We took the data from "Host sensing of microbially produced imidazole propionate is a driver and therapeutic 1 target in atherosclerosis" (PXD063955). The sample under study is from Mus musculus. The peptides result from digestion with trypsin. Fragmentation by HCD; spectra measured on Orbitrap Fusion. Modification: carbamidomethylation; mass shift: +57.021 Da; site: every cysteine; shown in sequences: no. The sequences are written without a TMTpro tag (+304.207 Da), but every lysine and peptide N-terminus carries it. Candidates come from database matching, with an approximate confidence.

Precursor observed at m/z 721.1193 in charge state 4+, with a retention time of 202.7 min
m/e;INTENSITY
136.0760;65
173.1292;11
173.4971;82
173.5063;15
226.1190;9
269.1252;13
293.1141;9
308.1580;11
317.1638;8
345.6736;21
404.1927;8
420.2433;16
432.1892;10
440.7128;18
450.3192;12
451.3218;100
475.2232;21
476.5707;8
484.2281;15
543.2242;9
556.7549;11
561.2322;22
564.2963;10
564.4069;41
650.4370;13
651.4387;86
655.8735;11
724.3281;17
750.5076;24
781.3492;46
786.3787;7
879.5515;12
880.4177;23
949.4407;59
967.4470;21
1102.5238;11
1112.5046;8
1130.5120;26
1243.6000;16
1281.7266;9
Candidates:
* N(+0.98)GSCGVSYIAQEPGNYEVSIK - 99%
Mods: deamidation on N1; Elemental formula: C113[13C]14H199N27[15N]4O42S; Error: +0.7 ppm; Matched intensity: 69%; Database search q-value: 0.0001; From protein: Filamin-B (Flnb, Q80X90); Protein positions: 2245-2265; Protein's organism: Mus musculus; Order taken from the database: G2-S3, A10-E12, P13-Y16
Ion assignments:
- y1, 451.3218
- y3, 651.4387
- imm(Y), 136.0760
- b7-H2O, 949.4407
- b5, 781.3492
- y2, 564.4069
- b8, 1130.5120
- y4, 750.5076
- b6, 880.4177
- internal PGNYE, 561.2322
- b7, 967.4470
- b4, 724.3281
- b1, 420.2433
- b9, 1243.6000
- internal PGN, 269.1252
- y5, 879.5515
- a8, 1102.5238
- y9^2, 655.8735
- b3, 564.2963
- internal PGNY, 432.1892
- internal YE, 293.1141
- b8-H2O, 1112.5046